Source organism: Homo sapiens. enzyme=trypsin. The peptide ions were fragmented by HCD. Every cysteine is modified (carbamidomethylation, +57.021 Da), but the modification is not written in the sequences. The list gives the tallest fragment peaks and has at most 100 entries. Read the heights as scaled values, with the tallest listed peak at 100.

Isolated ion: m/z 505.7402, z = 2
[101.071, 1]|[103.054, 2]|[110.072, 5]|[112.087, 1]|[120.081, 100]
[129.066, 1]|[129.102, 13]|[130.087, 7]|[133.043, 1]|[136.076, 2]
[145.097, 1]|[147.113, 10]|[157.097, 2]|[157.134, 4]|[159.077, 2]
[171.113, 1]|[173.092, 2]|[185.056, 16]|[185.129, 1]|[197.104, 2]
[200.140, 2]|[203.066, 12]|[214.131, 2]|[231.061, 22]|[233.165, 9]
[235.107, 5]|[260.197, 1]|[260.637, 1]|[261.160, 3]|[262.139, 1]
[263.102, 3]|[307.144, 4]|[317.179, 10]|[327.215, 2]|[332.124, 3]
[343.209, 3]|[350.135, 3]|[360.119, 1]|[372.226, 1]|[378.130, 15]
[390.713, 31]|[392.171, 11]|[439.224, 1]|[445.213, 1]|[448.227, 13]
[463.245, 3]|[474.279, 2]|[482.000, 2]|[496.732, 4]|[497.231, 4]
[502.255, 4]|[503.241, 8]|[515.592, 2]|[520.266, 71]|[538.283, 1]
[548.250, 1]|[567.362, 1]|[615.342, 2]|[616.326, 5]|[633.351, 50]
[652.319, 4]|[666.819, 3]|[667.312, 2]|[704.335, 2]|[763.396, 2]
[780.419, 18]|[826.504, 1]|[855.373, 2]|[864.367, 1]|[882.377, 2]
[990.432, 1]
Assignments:
147.113 y1
307.144 y2
463.245 y3
520.266 y4
260.637 y4^2
633.351 y5
317.179 y5^2
780.419 y6
390.713 y6^2
448.227 y7^2
231.061 b2
378.130 b3
704.335 b6
864.367 b7
129.102 y1-H2O
130.087 y1-NH3
502.255 y4-H2O
503.241 y4-NH3
616.326 y5-NH3
763.396 y6-NH3
439.224 y7-H2O^2
360.119 b3-H2O
203.066 a2
350.135 a3
496.732 precursor-H2O^2
497.231 precursor-NH3^2
171.113 int LG
214.131 int GR
233.165 int FL-CO
235.107 int DF-CO
261.160 int FL
263.102 int DF
327.215 int LGR
474.279 int FLGR
112.087 imm. R-NH3
120.081 imm. F
133.043 imm. C(cam)
Best match: DDFLGRCK [0.99]
Mods: only the fixed ones
Elemental formula: C42H67N13O14S
Error: +0.7 ppm
Share of listed intensity explained: 84%
Bonds covered: 7 of 7
Organism: Homo sapiens
Observed mass: 1009.466 Da